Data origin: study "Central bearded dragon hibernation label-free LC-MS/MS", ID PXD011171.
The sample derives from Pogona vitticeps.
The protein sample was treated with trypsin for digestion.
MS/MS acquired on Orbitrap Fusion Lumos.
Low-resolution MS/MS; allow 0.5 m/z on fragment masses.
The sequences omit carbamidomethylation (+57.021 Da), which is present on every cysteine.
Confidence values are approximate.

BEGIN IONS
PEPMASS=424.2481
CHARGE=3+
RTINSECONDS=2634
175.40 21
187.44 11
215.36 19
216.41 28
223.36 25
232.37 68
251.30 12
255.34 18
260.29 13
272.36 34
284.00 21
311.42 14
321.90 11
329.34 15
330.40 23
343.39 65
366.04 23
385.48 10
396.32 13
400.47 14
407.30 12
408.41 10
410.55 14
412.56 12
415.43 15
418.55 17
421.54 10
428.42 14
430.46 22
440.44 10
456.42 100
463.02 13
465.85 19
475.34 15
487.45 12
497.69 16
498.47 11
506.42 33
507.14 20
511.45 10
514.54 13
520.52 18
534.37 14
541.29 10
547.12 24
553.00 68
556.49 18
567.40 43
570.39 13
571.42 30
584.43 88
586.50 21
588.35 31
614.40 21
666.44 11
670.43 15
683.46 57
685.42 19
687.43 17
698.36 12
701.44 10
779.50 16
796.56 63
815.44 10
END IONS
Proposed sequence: CVSKLVQIAPR [99%]
Modifications: only the fixed ones | Precursor mass error: -0.2 ppm | Matched intensity: 43% | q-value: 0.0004 | Protein match: Heterogeneous nuclear ribonucleoprotein U-like protein 2 isoform X1 (HNRNPUL2, A0ABM5F445) | Neutral mass: 1269.722 Da | Stretches of unproven order: C1-V2
Annotated peaks: 175.40 = y1; 232.37 = a2; 260.29 = b2; 272.36 = y2; 343.39 = y3; 418.55 = p-18^3; 456.42 = y4; 463.02 = y8^2; 475.34 = b4; 506.42 = y9^2; 584.43 = y5; 588.35 = b5; 683.46 = y6; 687.43 = b6; 796.56 = y7; 815.44 = b7